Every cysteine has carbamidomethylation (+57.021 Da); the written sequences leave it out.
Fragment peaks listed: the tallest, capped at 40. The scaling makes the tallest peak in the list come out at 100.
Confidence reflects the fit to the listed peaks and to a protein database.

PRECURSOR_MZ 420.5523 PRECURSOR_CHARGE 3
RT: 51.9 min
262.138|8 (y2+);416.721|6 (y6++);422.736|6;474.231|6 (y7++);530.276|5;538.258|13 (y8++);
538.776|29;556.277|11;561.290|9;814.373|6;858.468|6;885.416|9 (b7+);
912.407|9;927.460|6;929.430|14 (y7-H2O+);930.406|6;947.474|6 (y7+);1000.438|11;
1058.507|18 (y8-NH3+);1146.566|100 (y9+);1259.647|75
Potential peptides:
1. LAQDRDWLDK: 99%
Mods: none | Chemical formula: C55H86N16O18 | Calculated monoisotopic mass: 1258.6306 Da | Precursor error: +3.5 ppm | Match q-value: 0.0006 | Order not fixed by the main ion series: R5-W7, D9-K10

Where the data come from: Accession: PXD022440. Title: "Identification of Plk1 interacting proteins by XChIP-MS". The specimen is from Xenopus laevis. The study asks which chromatin-bound and nuclear proteins interact with Polo-like kinase 1 during unperturbed DNA replication in Xenopus egg extracts. Sperm nuclei replicated in extract for 15 or 60 minutes were cross-linked, their chromatin was sheared, and it was immunoprecipitated with anti-Plk1 or pre-immune control serum before shotgun proteomics. Recorded for this sample: material: chromatin immunoprecipitate from sperm nuclei replicated in egg extract; extract: formaldehyde cross-linked chromatin immunoprecipitation, in-gel tryptic digest. Enzyme: trypsin. Instrument used: TripleTOF 4600.